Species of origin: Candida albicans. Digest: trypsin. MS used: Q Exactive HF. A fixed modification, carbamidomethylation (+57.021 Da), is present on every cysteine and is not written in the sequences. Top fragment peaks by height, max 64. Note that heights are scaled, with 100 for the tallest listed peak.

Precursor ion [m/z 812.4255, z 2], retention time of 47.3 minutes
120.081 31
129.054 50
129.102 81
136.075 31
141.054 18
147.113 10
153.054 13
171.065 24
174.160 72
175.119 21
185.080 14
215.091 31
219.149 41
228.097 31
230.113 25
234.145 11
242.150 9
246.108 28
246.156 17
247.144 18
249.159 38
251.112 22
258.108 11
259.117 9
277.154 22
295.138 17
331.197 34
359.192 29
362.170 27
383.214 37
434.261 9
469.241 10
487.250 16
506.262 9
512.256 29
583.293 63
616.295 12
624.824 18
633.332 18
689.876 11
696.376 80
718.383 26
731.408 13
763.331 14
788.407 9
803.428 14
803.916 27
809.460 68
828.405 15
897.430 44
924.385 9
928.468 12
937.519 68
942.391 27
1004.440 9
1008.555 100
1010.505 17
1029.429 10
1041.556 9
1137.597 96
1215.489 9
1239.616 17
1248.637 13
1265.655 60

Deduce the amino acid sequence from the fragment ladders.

The precursor at m/z 812.4255 with charge 2+ has a neutral mass of 1622.836 Da.

y ions, from the C-terminus, starting at water plus a proton (19.018):
y1 175.119: +156.101 = R
y2 246.156: +71.037 = A
y3 383.214: +137.058 = H
y4 512.256: +129.042 = E
y5 583.293: +71.037 = A
y6 696.376: +113.083 = L/I
y7 809.460: +113.084 = L/I
y8 937.519: +128.059 = Q
y9 1008.555: +71.036 = A
y10 1137.597: +129.042 = E
y11 1265.655: +128.058 = Q
Remaining mass between the last y ion and MH+: 358.19 = an unresolved gap

Here is the b series, read from the N-terminus and starting from a proton (1.007):
b? 246.108: +245.101 = a gap that may be M + N (this step gives no order)
b? 359.192: +113.084 = L/I
b? 487.250: +128.058 = Q
b? 616.295: +129.045 = E
b? 928.468: +312.173 = an unresolved gap
b? 1041.556: +113.088 = L/I

These steps get as far as <245.101>LQEAQLLAEHAR, leaving the gaps open. I and L are not distinguished.

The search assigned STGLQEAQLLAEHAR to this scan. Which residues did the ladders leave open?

- STG: calculated 245.101, observed 245.101
Calculated mass 1622.838 Da; observed 1622.836 Da.

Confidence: 99%
Peak labels: 175.119 (y1); 246.156 (y2); 383.214 (y3); 512.256 (y4); 583.293 (y5); 696.376 (y6); 809.460 (y7); 937.519 (y8); 1008.555 (y9); 1137.597 (y10); 1265.655 (y11); 633.332 (y11^2); 689.876 (y12^2); 718.383 (y13^2); 246.108 (b3); 359.192 (b4); 487.250 (b5); 616.295 (b6); 928.468 (b9); 1041.556 (b10); 1248.637 (y11-17); 624.824 (y11-17^2); 228.097 (b3-18); 469.241 (b5-18); 331.197 (a4); 803.916 (prec-17^2); 230.113 (internal-QE-28); 242.150 (internal-LQ); 258.108 (internal-QE)